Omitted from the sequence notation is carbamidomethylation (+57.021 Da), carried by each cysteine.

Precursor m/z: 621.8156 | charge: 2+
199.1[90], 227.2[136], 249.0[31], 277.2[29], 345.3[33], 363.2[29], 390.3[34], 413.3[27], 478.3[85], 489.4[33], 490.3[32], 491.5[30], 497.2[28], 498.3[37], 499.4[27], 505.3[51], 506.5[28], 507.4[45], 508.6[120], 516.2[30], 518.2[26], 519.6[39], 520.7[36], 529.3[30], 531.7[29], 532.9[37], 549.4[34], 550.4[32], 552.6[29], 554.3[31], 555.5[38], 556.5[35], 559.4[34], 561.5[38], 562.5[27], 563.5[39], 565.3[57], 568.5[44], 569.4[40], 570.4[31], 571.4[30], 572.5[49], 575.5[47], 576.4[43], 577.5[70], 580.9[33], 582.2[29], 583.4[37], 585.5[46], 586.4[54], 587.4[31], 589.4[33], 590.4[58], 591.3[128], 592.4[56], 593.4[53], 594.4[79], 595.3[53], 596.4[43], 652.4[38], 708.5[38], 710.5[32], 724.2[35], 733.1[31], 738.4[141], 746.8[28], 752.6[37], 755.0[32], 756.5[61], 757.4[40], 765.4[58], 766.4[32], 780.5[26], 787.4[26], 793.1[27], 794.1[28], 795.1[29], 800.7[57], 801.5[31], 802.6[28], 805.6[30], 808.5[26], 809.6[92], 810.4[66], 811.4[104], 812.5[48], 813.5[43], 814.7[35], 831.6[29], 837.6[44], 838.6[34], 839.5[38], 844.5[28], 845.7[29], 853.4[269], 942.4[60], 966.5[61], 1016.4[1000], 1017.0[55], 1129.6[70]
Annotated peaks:
363.2	y(3) +ESK
478.3	y(4) +D
591.3	y(5) +L
738.4	y(6) +F
853.4	y(7) +D
1016.4	y(8) +Y
508.6	y(8)(2+)
227.2	b(2) +IL
390.3	b(3) +Y
505.3	b(4) +D
652.4	b(5) +F
765.4	b(6) +L
199.1	a(2)
592.4	y(5)+i
766.4	b(6)+i
Proposed peptides:
* ILYDFLDESK: 0.99
Molecular formula: C58H87N11O19 | Calculated mass: 1241.6180 Da | Mass error: -1.1 ppm | Cleavages seen: 6 of 9 | Order not shown by the fragments: E8-K10

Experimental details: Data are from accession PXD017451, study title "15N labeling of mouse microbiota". Recorded for this sample: organism: Mus musculus gut microbiota; material: stool; treatment: 15N-labelled diet; mixture: labelled sample plus unlabelled day 0 reference. Proteins were digested with trypsin. Spectra were acquired by CID fragmentation; the instrument was LTQ Orbitrap Elite. Expect fragment mass errors of up to 0.5 m/z.